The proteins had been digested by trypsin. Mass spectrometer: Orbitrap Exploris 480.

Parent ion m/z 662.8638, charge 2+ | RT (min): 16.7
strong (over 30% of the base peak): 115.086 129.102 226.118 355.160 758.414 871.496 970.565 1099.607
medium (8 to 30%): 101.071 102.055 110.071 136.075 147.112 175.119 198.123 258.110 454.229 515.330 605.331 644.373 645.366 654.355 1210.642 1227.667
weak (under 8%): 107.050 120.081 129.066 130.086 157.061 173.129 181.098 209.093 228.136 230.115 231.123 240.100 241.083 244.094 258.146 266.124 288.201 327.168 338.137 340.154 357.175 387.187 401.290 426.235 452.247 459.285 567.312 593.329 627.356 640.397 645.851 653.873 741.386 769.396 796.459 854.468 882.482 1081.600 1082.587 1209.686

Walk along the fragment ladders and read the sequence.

Neutral mass 1323.713 Da (precursor m/z 662.8638, 2+).

Reading the y ions from the C-terminus, with water plus a proton (19.018) as the start:
y1 175.119: +156.101 = R
y2 288.201: +113.082 = L/I
y3 401.290: +113.089 = L/I
y4 515.330: +114.040 = N
y5 644.373: +129.043 = E
y6 758.414: +114.041 = N
y7 871.496: +113.082 = L/I
y8 970.565: +99.069 = V
y9 1099.607: +129.042 = E
y10 1227.667: +128.060 = Q
From the end of the y ladder to the whole peptide (MH+): 97.05 = P

b ions read from the N-terminal end; the starting point is a proton (1.007):
b2 226.118: +225.111 = a gap, perhaps P + Q
b3 355.160: +129.042 = E
b4 454.229: +99.069 = V
b5 567.312: +113.083 = L/I

For the matched peptide, PQEVLNENLLR, the calculated mass is 1323.715 Da. The steps do not tell L from I, so the letters chosen there are not shown by the ladders.

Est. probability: 0.99
Fragment ions: 1099.61: y9 | 226.12: b2 | 871.50: y7 | 758.41: y6 | 970.57: y8 | 355.16: b3 | 1227.67: y10 | 198.12: a2 | 175.12: y1 | 1210.64: y10-NH3 | 644.37: y5 | 454.23: b4 | 102.06: imm E | 515.33: y4 | 654.36: parent-NH3 2+ | 605.33: y10-H2O 2+ | 101.07: imm Q | 258.11: int. QE | 1081.60: y9-H2O | 357.18: int. QEV | 426.24: a4 | 1082.59: y9-NH3 | 288.20: y2 | 741.39: y6-NH3 | 854.47: y7-NH3 | 401.29: y3 | 230.12: int. QE-CO | 338.14: b3-NH3 | 327.17: a3 | 567.31: b5 | 209.09: b2-NH3 | 244.09: int. NE